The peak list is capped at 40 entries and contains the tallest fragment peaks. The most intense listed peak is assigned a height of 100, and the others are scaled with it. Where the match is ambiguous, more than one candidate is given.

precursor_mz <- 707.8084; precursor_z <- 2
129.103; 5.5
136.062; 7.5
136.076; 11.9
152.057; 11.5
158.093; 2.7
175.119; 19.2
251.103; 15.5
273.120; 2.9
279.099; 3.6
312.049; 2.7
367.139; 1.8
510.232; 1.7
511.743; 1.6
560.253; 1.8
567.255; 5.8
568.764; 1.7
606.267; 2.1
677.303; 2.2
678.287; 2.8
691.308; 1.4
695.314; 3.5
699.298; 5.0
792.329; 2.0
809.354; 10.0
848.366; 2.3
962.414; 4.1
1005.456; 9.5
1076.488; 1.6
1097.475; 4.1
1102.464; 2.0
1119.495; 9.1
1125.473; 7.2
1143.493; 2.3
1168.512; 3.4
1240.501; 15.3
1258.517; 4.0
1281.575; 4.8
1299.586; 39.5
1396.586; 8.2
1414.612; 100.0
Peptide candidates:
1. DYNGRNQGGYDR | 0.99
PTMs: none
Chemical formula: C57H83N21O22
Theoretical neutral mass: 1413.6022 Da
Matched intensity: 85%
Bond coverage: 10 of 11
Protein's organism: Homo sapiens
Precursor neutral mass: 1413.602 Da
Labelled peaks: 1414.612 -> precursor, 1299.586 -> y11, 175.119 -> y1, 251.103 -> a2, 1240.501 -> b11, 136.076 -> Y immonium, 809.354 -> y7, 1005.456 -> y9-NH3, 1119.495 -> y10-NH3, 1125.473 -> b10, 567.255 -> y5, 699.298 -> precursor-NH3 2+, 1281.575 -> y11-H2O, 962.414 -> b9, 1097.475 -> a10, 279.099 -> b2, 695.314 -> y6, 273.120 -> y2-NH3, 678.287 -> y6-NH3, 158.093 -> y1-NH3, 848.366 -> b7, 677.303 -> y6-H2O, 606.267 -> b5, 792.329 -> y7-NH3, 560.253 -> y10-NH3 2+, 568.764 -> y10 2+, 510.232 -> y4, 511.743 -> y9 2+

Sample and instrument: Material from Homo sapiens was analysed. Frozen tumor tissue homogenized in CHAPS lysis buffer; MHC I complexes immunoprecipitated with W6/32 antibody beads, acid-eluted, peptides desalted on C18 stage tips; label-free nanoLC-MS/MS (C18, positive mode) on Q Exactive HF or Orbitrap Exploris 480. Enzyme field: none; sample not digested.